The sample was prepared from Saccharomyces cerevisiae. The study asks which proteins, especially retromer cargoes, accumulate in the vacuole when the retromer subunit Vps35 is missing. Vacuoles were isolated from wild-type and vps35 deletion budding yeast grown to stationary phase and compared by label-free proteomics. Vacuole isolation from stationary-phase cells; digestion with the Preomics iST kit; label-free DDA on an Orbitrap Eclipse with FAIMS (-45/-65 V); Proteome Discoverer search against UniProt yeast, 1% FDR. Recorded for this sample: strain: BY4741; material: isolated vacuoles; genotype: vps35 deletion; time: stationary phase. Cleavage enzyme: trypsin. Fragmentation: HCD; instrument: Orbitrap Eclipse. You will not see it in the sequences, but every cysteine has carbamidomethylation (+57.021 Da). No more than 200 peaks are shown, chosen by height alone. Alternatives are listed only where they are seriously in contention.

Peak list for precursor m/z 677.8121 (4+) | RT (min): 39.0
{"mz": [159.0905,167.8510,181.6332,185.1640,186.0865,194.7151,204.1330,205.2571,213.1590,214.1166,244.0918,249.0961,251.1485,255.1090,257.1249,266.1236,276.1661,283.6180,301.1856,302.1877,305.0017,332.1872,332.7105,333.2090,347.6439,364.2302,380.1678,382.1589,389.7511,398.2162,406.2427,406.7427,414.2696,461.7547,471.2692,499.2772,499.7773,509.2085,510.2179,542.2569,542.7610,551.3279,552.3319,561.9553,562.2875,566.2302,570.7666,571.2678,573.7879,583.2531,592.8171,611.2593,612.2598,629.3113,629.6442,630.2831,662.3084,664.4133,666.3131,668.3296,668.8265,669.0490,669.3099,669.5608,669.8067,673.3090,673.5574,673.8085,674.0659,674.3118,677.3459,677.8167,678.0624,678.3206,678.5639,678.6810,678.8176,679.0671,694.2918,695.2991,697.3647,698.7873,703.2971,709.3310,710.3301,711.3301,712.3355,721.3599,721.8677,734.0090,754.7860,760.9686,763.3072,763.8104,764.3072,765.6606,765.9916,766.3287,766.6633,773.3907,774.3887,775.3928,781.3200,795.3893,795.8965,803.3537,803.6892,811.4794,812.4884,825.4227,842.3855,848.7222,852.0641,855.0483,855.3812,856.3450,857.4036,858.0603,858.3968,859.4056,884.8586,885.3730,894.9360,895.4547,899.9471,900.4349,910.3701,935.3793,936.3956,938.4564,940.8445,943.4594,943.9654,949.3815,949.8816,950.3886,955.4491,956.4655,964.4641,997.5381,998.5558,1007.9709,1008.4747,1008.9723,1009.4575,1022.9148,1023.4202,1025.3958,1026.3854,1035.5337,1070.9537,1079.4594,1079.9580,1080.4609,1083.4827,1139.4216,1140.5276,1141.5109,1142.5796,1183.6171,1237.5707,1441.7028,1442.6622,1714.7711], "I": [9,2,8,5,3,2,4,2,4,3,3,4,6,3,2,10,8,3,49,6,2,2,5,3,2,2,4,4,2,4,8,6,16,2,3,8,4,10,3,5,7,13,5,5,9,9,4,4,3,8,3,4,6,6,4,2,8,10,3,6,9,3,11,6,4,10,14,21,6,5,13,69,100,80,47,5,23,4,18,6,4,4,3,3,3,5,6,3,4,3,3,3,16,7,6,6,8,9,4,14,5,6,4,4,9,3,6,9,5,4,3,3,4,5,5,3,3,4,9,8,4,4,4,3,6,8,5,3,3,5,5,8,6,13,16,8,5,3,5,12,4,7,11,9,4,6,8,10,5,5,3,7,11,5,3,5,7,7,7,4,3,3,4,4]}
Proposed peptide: HQNEGQSEDNKEEWGEFLHLPGK
P(correct): 99%
Runners-up: none in contention
Elemental formula: C117H170N34O41
Calculated monoisotopic mass: 2707.2263 Da
Cleavages seen: 20 of 22
Source protein: Vacuolar protein sorting-associated protein 1 (VPS1, P21576)
Protein's organism: Saccharomyces cerevisiae
Order not shown by the fragments: H1-Q2, G22-K23
Fragment matches:
- 159.0905: W immonium
- 186.0865: internal-GQ
- 204.1330: y2
- 244.0918: internal-NE
- 249.0961: b2-NH3
- 251.1485: internal-LH
- 255.1090: b4++
- 266.1236: b2
- 276.1661: y5++
- 283.6180: b5++
- 301.1856: y3
- 302.1877: y3 iso1
- 332.7105: y6++
- 333.2090: y6++ iso1
- 347.6439: b6++
- 364.2302: internal-LHL
- 380.1678: b3
- 382.1589: b7-H2O++
- 398.2162: internal-FLH
- 406.2427: y7++
- 406.7427: y7++ iso1
- 414.2696: y4
- 461.7547: y8-H2O++
- 499.2772: y9++
- 499.7773: y9++ iso1
- 509.2085: b4
- 551.3279: y5
- 552.3319: y5 iso1
- 561.9553: y14+++
- 562.2875: y14+++ iso1
- 566.2302: b5
- 664.4133: y6
- 673.3090: precursor-H2O++++
- 673.5574: precursor-NH3++++
- 673.8085: precursor-NH3++++ iso1
- 677.8167: precursor++++
- 678.0624: precursor++++ iso1
- 694.2918: b6
- 695.2991: b6 iso1
- 698.7873: b12++
- 721.3599: y12++
- 721.8677: y12++ iso1
- 734.0090: y19+++
- 754.7860: b13-NH3++
- 763.3072: b13++
- 763.8104: b13++ iso1
- 764.3072: b13++ iso2
- 765.6606: b19+++
- 765.9916: b19+++ iso1
- 766.3287: b19+++ iso2
- 766.6633: b19+++ iso3
- 781.3200: b7
- 803.3537: b20+++
- 803.6892: b20+++ iso1
- 811.4794: y7
- 812.4884: y7 iso1
- 856.3450: b14++
- 884.8586: b15++
- 899.9471: y15++
- 910.3701: b8
- 949.3815: b16++
- 949.8816: b16++ iso1
- 950.3886: b16++ iso2
- 955.4491: y16-H2O++
- 964.4641: y16++
- 997.5381: y9
- 1007.9709: y17++
- 1008.4747: y17++ iso1
- 1008.9723: y17++ iso2
- 1022.9148: b17++
- 1023.4202: b17++ iso1
- 1025.3958: b9
- 1070.9537: b18-NH3++
- 1079.4594: b18++
- 1079.9580: b18++ iso1
- 1080.4609: b18++ iso2
- 1139.4216: b10
- 1183.6171: y10
- 1441.7028: y12